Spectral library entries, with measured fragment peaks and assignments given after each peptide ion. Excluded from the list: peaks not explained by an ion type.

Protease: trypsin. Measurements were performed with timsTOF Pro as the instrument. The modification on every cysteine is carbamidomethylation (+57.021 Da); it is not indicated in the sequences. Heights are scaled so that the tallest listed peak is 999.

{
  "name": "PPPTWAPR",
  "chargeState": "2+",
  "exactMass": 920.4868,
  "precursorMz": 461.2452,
  "msms": [[343.209, 113, "y(3)"], [364.201, 91, "y(6)²⁺"], [412.724, 72, "y(7)²⁺"], [529.283, 124, "y(4)"], [553.275, 74, "int(PPTWA)"], [613.305, 80, "y(5)-NH3"], [630.327, 292, "y(5)"], [709.369, 109, "y(6)-H2O"], [727.380, 999, "y(6)"], [824.446, 89, "y(7)"]]
}
Confidence: 0.98